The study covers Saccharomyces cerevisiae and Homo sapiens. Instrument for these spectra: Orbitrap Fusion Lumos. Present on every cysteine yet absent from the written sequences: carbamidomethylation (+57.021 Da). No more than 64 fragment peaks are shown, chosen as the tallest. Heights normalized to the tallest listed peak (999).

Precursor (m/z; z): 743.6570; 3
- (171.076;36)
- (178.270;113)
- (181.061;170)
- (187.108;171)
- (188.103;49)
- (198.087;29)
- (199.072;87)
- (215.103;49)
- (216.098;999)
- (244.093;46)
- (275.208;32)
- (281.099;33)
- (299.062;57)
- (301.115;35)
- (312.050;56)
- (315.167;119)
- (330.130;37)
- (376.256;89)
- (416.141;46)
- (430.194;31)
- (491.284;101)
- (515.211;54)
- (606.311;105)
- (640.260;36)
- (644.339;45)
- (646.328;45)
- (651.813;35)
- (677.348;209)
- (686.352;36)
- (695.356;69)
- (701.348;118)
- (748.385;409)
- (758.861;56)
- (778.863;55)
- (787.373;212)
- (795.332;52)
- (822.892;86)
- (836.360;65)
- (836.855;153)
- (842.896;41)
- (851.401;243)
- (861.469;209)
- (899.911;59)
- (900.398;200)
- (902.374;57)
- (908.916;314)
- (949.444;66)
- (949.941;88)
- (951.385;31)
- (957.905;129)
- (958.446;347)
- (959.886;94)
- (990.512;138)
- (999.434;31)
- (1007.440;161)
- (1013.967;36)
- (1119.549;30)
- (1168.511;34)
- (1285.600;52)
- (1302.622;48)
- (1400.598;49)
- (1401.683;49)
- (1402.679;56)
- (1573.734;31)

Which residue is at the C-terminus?
Lysine (K).

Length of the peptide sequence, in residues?
Peptide length = 21 residues.

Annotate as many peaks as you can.
275.208	y2
376.256	y3
491.284	y4
606.311	y5
677.348	y6
748.385	y7
861.469	y8
990.512	y9
1119.549	y10
1400.598	y12
836.360	y15++
900.398	y17++
957.905	y18++
1007.440	y19++
216.098	b2
315.167	b3
430.194	b4
1302.622	y12-H3PO4
651.813	y12-H3PO4++
1401.683	y13-H3PO4
701.348	y13-H3PO4++
758.861	y14-H3PO4++
1573.734	y15-H3PO4
787.373	y15-H3PO4++
822.892	y16-H3PO4++
851.401	y17-H3PO4++
908.916	y18-H3PO4++
958.446	y19-H3PO4++
198.087	b2-H2O
199.072	b2-NH3
188.103	a2
187.108	VD-CO internal
215.103	VD internal
244.093	NE internal
301.115	DGAG internal
1402.679	y13-H3PO4 isotope

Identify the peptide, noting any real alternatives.
SQVDGAGDVS(ph)NEEIAADDTKK
Certainty: very strong, 99%

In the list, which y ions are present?
y2, y3, y4, y5, y6, y7, y8, y9, y10, y12, y15, y17, y18 and y19.

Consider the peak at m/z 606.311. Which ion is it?
For m/z 606.311, the assignment is y5: the last 5 residues (DDTKK), charge 1+.

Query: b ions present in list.
b2, b3 and b4.